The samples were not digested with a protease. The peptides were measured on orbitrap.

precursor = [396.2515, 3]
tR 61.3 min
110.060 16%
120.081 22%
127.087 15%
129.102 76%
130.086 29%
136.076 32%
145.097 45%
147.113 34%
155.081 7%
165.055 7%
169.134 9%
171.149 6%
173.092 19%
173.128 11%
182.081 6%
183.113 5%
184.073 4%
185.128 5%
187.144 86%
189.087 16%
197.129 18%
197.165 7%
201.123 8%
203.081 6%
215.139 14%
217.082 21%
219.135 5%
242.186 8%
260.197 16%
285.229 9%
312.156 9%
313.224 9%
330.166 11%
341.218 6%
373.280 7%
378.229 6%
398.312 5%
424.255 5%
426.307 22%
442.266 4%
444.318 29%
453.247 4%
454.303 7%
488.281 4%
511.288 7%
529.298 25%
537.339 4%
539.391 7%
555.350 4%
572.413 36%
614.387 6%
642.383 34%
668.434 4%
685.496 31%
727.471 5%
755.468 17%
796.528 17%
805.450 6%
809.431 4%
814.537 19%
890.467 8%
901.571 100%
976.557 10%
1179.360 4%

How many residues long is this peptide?
Residues: 11.

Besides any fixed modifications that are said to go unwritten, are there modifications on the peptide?
No, none to report.

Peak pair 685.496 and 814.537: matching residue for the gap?
The difference is 129.041, which corresponds to glutamate (E), residue mass 129.043.

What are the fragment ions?
147.11 [y1 +K]; 260.20 [y2 +L]; 373.28 [y3 +L]; 187.14 [y3++]; 444.32 [y4 +A]; 572.41 [y5 +K]; 685.50 [y6 +I]; 814.54 [y7 +E]; 901.57 [y8 +S]; 173.09 [b2 +AT]; 129.10 [y1-H2O]; 130.09 [y1-NH3]; 242.19 [y2-H2O]; 426.31 [y4-H2O]; 796.53 [y7-H2O]; 155.08 [b2-H2O]; 145.10 [a2]; 173.13 [internal-LS-CO]; 183.11 [internal-LS-H2O]; 185.13 [internal-AL]; 189.09 [internal-SE-CO]; 197.13 [internal-TL-H2O]; 201.12 [internal-LS]; 215.14 [internal-TL]; 217.08 [internal-SE]; 312.16 [internal-LSE-H2O]; 313.22 [internal-IKA]; 330.17 [internal-LSE]; 442.27 [internal-EIKA]

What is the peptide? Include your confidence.
1) ATLSEIKALLK - 99%

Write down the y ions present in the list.
y1, y2, y3, y4, y5, y6, y7 and y8.

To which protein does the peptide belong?
Alpha-actinin-1 (ACTN1, P12814), residues 425 to 435.